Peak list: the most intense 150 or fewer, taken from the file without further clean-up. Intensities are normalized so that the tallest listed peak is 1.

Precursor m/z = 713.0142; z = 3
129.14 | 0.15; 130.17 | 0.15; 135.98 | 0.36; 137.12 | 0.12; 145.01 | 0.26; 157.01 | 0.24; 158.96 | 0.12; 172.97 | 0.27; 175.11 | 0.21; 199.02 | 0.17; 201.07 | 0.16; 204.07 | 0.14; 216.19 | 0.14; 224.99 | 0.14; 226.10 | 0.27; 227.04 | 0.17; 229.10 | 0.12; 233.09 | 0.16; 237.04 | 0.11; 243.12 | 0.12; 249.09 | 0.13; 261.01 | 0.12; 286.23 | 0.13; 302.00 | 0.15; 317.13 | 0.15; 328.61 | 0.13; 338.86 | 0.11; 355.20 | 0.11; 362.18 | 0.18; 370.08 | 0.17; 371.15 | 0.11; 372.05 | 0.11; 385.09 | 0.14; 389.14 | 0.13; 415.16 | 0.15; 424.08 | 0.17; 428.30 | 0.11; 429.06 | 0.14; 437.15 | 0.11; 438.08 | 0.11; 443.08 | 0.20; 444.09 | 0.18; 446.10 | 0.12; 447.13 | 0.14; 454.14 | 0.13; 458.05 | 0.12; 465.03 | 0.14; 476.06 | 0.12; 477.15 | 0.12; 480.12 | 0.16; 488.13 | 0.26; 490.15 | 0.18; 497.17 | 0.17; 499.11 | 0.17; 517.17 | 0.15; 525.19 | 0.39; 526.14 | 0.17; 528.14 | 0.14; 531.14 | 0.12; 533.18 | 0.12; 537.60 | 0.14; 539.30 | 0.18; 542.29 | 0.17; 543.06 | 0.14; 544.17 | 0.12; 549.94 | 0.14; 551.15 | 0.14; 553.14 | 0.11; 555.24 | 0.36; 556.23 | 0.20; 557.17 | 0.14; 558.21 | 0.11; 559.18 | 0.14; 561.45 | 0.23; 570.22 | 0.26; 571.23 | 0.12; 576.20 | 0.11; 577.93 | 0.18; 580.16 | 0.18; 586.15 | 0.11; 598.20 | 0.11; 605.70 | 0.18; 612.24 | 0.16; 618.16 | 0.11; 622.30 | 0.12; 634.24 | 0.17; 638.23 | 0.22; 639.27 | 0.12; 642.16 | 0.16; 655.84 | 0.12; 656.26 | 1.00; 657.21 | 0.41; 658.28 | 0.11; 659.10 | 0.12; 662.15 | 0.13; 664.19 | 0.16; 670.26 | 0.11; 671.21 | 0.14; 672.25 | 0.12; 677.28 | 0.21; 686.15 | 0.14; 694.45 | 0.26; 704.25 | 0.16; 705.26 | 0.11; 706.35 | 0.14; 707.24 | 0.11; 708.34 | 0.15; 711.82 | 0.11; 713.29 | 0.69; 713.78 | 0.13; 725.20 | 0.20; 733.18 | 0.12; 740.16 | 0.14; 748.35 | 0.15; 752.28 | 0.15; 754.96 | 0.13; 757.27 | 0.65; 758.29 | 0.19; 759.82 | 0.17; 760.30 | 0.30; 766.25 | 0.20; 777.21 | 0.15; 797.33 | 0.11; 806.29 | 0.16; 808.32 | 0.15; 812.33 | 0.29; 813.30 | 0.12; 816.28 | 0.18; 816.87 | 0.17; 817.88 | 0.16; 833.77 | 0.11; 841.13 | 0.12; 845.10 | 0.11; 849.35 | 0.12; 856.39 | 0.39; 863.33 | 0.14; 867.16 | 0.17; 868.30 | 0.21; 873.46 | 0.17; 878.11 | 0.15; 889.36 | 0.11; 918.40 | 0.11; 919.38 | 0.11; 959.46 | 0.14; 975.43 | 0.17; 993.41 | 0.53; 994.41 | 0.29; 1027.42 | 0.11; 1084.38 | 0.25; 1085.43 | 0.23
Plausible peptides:
1. TAEYLFLSQGC(+57.02)TQIYTNK (prob. 90%)
Mods: carbamidomethylation on C11
Molecular formula: C95H145N23O31S
Cleavages seen: 11 of 17
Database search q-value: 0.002
Observed mass: 2136.021 Da
Annotation: 261.01 -> y2 | 362.18 -> y3 | 525.19 -> y4 | 638.23 -> y5 | 766.25 -> y6 | 1027.42 -> y8 | 1084.38 -> y9 | 918.40 -> y15^2 | 172.97 -> b2 | 302.00 -> b3 | 465.03 -> b4 | 725.20 -> b6 | 135.98 -> Imm-Y | 526.14 -> y4 M+1 | 639.27 -> y5 M+1

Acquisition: Sample from Trichodesmium erythraeum IMS101. Sample conditions: strain: IMS101. Peptides were generated by digestion with trypsin. The experiment used Orbitrap Fusion as its mass spectrometer. MS2 resolution: low (0.5 m/z tolerance).